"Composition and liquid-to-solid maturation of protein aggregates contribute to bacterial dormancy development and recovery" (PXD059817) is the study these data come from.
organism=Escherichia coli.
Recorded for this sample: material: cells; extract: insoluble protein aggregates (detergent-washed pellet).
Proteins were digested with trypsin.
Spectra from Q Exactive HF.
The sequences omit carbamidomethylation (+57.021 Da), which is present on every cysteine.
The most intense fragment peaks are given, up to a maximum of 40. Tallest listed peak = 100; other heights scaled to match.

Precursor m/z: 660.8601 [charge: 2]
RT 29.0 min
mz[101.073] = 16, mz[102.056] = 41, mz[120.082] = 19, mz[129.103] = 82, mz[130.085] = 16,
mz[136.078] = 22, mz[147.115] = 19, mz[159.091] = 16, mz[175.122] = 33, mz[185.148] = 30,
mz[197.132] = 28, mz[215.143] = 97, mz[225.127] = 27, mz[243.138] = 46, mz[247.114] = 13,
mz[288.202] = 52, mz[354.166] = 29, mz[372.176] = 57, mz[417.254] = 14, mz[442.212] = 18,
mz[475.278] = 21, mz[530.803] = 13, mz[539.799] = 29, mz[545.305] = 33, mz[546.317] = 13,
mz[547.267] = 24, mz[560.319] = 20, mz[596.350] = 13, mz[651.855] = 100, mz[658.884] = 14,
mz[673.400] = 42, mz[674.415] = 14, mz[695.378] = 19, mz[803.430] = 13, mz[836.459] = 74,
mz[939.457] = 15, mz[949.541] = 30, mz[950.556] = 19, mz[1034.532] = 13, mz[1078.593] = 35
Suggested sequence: EIEIYKQELR
Posterior probability: 99%
Modifications: none; Chemical formula: C59H97N15O19; Precursor mass error: -2.2 ppm; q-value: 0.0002; Protein match: Phosphoenolpyruvate-protein phosphotransferase (ptsI, P08839); Neutral mass: 1319.706 Da; Stretches of unproven order: Q7-E8
Ions assigned:
* 651.855 = precursor-H2O²⁺
* 215.143 = a2
* 836.459 = y6
* 372.176 = b3
* 288.202 = y2
* 243.138 = b2
* 673.400 = y5
* 102.056 = a1
* 1078.593 = y8
* 545.305 = y4
* 175.122 = y1
* 949.541 = y7
* 354.166 = b3-H2O
* 539.799 = y8²⁺
* 225.127 = b2-H2O
* 136.078 = imm(Y)
* 475.278 = y7²⁺
* 101.073 = imm(Q)
* 530.803 = y8-H2O²⁺
* 596.350 = y9²⁺